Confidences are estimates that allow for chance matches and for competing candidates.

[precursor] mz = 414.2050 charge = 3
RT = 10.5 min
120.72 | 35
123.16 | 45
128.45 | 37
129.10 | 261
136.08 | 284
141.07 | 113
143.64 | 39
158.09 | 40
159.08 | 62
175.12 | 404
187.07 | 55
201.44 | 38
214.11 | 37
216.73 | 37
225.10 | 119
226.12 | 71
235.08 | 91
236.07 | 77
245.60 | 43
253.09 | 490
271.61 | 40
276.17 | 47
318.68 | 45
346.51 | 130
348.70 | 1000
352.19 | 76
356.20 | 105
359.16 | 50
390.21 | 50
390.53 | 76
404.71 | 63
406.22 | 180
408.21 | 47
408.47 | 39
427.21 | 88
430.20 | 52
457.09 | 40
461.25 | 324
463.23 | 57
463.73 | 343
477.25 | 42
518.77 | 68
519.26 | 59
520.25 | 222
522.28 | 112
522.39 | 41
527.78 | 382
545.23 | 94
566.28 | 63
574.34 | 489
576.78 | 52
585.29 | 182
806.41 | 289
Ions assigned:
175.12 → y1
427.21 → y3
214.11 → y3++
348.70 → y5++
406.22 → y6++
463.73 → y7++
527.78 → y8++
352.19 → y8+++
585.29 → y9++
390.53 → y9+++
187.07 → b2
430.20 → b4
545.23 → b5
158.09 → y1-NH3
566.28 → y4-NH3
518.77 → y8-H2O++
519.26 → y8-NH3++
576.78 → y9-NH3++
159.08 → a2
408.21 → prec-H2O+++
225.10 → internal HD-CO
253.09 → internal HD
359.16 → internal DKN(deam)
522.28 → internal DIRH
Suggested sequence: ADKN(deam)DIRHDR
Confidence: near certain
Other candidates: none
Mods: deamidation on N4 | Theoretical neutral mass: 1239.5956 Da | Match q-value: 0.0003 | Protein match: Uncharacterized protein LOC113496134 (LOC113496134, A0A7E5VRY9) | Residues: 910-919 | Organism: Trichoplusia ni | Order not fixed by the main ion series: I6-R7, H8-D9

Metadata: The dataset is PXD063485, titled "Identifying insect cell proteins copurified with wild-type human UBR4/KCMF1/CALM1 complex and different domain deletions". The sample was taken from Trichoplusia ni. Sample conditions: strain: High Five cells; material: purified recombinant human UBR4/KCMF1/CALM1 complex with copurified insect proteins; extract: HisTrap affinity and size-exclusion purification. The protease used was trypsin. Tandem mass spectra were obtained on Orbitrap Exploris 480 by means of HCD fragmentation.